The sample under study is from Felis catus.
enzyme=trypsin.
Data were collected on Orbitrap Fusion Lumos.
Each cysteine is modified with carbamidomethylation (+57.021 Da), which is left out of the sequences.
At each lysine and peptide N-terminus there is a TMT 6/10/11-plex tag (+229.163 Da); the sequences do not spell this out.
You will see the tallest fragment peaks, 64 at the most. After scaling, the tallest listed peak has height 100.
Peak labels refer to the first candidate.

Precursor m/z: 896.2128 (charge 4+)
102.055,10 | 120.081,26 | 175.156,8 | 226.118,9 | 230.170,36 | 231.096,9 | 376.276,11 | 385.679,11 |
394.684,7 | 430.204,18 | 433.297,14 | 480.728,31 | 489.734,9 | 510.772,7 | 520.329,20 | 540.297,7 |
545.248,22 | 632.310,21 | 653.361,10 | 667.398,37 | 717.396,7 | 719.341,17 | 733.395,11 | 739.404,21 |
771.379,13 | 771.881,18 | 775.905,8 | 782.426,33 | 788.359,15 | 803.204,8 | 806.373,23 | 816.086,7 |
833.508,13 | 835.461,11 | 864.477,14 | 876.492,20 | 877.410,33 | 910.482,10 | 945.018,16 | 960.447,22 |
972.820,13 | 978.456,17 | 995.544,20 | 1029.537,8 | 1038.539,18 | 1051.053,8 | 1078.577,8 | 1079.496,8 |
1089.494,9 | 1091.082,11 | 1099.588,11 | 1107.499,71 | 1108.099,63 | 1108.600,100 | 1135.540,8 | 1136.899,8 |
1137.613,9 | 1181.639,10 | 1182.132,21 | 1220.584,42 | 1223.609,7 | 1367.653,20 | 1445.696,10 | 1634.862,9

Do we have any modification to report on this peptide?
No.

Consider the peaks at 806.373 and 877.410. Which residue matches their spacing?
Gap: 71.037 | Match: alanine (A) | Residue mass: 71.037

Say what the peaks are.
376.276 (y1 +K), 433.297 (y2 +G), 520.329 (y3 +S), 667.398 (y4 +F), 782.426 (y5 +D), 910.482 (y6 +Q), 1038.539 (y7 +Q), 1137.613 (y8 +V), 876.492 (y11(2+) +KEQ), 945.018 (y12(2+) +H), 995.544 (y13(2+) +T), 1108.099 (y15(2+) +PQ), 1181.639 (y16(2+) +F), 632.310 (b4), 719.341 (b5 +S), 806.373 (b6 +S), 877.410 (b7 +A), 978.456 (b8 +T), 1107.499 (b9 +E), 1220.584 (b10 +L), 1367.653 (b11 +F), 510.772 (y7-H2O(2+)), 1051.053 (y14-NH3(2+)), 1099.588 (y15-NH3(2+)), 788.359 (b6-H2O), 960.447 (b8-H2O), 1089.494 (b9-H2O), 226.118 (internal PQ), 231.096 (internal TE), 102.055 (E immonium), 120.081 (F immonium), 230.170 (tag ion), 1108.600 (y15(2+) 13C), 1182.132 (y16(2+) 13C)

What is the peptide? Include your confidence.
TEGDSSATELFPQTHKEQVQQDFSGK
Match confidence: very strong
Lower-ranked matches: none in contention

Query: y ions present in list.
y1, y2, y3, y4, y5, y6, y7, y8, y11, y12, y13, y15 and y16.

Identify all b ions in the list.
b4, b5, b6, b7, b8, b9, b10 and b11.

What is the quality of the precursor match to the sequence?
We calculate m/z 896.2136, so the error is -0.9 ppm.